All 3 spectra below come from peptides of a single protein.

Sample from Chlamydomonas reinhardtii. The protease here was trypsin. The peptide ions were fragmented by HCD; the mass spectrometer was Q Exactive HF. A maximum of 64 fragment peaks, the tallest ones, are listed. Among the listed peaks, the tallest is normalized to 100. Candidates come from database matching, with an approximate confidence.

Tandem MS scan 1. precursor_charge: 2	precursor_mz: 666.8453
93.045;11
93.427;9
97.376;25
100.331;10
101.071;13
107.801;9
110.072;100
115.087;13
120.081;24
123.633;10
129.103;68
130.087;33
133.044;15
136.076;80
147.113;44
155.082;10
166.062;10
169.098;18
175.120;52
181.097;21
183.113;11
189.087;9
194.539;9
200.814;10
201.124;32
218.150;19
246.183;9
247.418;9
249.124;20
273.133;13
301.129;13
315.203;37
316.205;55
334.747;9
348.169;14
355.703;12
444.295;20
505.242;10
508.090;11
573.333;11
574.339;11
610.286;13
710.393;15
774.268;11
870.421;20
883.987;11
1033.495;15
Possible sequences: {"ISVYC(+57.02)HEGLVR": 0.99}
Identified fragments:
110.072	imm(H)
133.044	imm(C(cam))
136.076	imm(Y)
175.120	y1
183.113	b2-H2O
201.124	b2
355.703	y6 2+
444.295	y4
573.333	y5
710.393	y6
870.421	y7
1033.495	y8

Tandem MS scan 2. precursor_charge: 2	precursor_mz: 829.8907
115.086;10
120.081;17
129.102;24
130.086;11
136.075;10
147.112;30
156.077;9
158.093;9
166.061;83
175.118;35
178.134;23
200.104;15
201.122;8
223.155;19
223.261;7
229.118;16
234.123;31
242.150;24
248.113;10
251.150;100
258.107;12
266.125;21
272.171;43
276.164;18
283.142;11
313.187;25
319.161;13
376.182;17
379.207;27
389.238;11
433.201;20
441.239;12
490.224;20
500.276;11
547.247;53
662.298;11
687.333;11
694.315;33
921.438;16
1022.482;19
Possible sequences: {"IHQEETGGLFGGGGGDK": 0.99}
Identified fragments:
120.081	imm(F)
129.102	y1-H2O
130.086	y1-NH3
147.112	y1
223.155	a2
251.150	b2
258.107	internal QE
266.125	internal HQ
319.161	y3
376.182	y4
379.207	b3
433.201	y5
490.224	y6
547.247	y7
662.298	b14-NH3 2+
694.315	y8
921.438	y11
1022.482	y12

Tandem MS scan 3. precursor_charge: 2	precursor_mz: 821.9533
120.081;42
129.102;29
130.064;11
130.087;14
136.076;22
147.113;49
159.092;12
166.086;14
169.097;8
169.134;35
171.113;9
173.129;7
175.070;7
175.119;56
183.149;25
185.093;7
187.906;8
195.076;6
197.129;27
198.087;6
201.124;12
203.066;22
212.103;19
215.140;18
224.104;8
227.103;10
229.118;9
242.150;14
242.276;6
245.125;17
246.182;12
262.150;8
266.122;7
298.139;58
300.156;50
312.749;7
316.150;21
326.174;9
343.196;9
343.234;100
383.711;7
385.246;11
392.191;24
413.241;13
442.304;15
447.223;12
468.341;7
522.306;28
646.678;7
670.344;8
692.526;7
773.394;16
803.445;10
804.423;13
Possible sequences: {"DSLLQTLVESDVPVK": 0.99}
Identified fragments:
129.102	y1-H2O
130.087	y1-NH3
147.113	y1
175.070	a2
203.066	b2
246.182	y2
298.139	b3-H2O
316.150	b3
343.196	internal LQT
343.234	y3
442.304	y4

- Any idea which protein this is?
  Ion transport domain-containing protein (CHLRE_10g434600v5, A0A2K3DA34).